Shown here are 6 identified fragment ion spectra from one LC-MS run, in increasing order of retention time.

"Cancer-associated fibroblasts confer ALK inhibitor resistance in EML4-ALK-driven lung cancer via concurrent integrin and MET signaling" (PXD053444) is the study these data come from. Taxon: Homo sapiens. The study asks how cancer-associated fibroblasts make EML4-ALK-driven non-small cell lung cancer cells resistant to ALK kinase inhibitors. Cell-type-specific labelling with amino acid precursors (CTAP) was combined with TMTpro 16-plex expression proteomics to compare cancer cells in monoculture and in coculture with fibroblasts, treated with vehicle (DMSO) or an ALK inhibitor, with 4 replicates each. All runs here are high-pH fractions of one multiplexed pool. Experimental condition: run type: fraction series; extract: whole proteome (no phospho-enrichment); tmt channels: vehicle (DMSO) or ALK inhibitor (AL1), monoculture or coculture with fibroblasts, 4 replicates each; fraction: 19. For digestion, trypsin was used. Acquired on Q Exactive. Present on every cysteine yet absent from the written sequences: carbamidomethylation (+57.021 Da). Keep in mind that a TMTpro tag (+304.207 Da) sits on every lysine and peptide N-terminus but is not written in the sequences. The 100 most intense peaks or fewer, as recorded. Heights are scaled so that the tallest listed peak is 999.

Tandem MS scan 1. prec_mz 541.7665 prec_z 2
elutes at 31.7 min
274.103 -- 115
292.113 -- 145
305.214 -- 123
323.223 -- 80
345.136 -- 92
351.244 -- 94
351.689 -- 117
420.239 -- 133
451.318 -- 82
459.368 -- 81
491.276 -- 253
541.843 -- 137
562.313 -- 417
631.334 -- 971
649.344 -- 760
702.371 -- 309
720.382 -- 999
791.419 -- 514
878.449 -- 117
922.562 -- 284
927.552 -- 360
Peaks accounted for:
  292.113 y3
  420.239 b1
  491.276 b2
  562.313 b3
  649.344 b4
  720.382 b5
  791.419 b6
  878.449 b7
  274.103 y3-H2O
  345.136 y4-H2O
  631.334 b4-H2O
  702.371 b5-H2O
  305.214 whole tag
Matches:
#1 DAASAASDA, probability 99%
Molecular formula: C37[13C]7H72N10[15N]2O19; Error: -2.6 ppm; Matched intensity: 80%; Order not shown by the fragments: D8-A9

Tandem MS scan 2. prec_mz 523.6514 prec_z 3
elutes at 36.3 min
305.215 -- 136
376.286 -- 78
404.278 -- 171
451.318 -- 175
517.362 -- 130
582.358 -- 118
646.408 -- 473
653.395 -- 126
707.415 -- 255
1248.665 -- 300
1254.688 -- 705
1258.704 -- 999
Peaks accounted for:
  451.318 y1
  582.358 y2
  653.395 y3
  404.278 b1
  517.362 b2
  646.408 b3
  376.286 a1
  305.215 whole tag
Matches:
#1 VIENRAMK, probability 99%
Molecular formula: C56[13C]14H123N15[15N]4O18S; Error: -2.6 ppm; Matched intensity: 38%; Order not shown by the fragments: N4-R5

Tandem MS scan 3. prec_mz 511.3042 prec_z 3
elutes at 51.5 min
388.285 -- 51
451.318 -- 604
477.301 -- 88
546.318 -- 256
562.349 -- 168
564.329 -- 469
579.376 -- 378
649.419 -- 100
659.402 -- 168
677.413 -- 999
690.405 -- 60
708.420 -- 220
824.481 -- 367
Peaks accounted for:
  451.318 y1
  579.376 y2
  708.420 y3
  477.301 b2
  564.329 b3
  677.413 b4
  824.481 b5
  562.349 y2-NH3
  690.405 y3-H2O
  546.318 b3-H2O
  659.402 b4-H2O
  649.419 a4
Matches:
#1 TASLFEQK, probability 99%
Molecular formula: C57[13C]14H116N12[15N]4O20; Error: +0.3 ppm; Matched intensity: 99%; Order not shown by the fragments: T1-A2

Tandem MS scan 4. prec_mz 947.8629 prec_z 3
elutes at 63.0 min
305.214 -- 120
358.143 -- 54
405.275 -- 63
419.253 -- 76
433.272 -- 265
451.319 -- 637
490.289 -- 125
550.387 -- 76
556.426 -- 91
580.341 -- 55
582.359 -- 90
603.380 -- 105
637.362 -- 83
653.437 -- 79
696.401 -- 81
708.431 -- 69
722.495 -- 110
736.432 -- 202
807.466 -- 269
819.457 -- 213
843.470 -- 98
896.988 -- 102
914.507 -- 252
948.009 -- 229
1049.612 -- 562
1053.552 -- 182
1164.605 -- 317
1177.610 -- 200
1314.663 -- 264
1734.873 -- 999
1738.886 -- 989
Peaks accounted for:
  451.319 y1
  550.387 y2
  1049.612 y6
  433.272 b1
  580.341 b2
  637.362 b3
  736.432 b4
  807.466 b5
  896.988 b14 2+
  405.275 a1
  708.431 a4
  305.214 whole tag
Matches:
#1 QFGVAPFTIARNADQEELVK, probability 90%
Molecular formula: C116[13C]14H207N29[15N]4O37; Error: -0.5 ppm; Matched intensity: 35%; Order not shown by the fragments: P6-D14, Q15-L18
Apparently also in the isolation window: NALESYAFNMK (2+), giving y2 582.359, b3 603.380, y3 696.401, b5 819.457, y4 843.470, y5 914.507, b7 1053.552, y7 1164.605, b9 1314.663

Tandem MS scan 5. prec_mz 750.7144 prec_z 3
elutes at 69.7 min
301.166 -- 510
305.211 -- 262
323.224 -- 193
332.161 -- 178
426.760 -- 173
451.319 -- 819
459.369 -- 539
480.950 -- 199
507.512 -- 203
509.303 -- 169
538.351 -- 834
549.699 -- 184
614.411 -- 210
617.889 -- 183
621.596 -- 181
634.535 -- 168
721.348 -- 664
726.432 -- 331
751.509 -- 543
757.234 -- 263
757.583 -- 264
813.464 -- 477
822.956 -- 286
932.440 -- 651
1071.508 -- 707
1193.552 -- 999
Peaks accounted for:
  451.319 y1
  538.351 y2
  726.432 y4
  813.464 y5
  721.348 b3
  932.440 b5
  1193.552 b7
  332.161 int(PFS)
  305.211 whole tag
Matches:
#1 WDDPNFNPFSSTSK, probability 99%
Molecular formula: C90[13C]14H150N20[15N]4O31; Error: -1.6 ppm; Matched intensity: 51%; Order not shown by the fragments: W1-D3, P4-N5, F6-N7, P8-F9, S11-T12

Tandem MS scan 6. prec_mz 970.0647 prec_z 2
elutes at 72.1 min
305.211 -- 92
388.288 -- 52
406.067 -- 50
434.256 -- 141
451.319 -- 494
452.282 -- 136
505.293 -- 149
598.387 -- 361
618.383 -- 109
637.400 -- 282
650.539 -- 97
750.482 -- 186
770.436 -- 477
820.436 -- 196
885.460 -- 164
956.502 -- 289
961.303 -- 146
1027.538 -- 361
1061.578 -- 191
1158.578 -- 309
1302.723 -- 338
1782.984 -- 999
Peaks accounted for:
  451.319 y1
  637.400 y2
  750.482 y3
  434.256 b1
  505.293 b2
  618.383 b3
  820.436 b5
  1061.578 b7
  1302.723 b9
Matches:
#1 EAISDLQQLWK, probability 90%
Molecular formula: C76[13C]14H145N17[15N]4O25; Error: +4.0 ppm; Matched intensity: 37%; Order not shown by the fragments: S4-D5, L6-Q7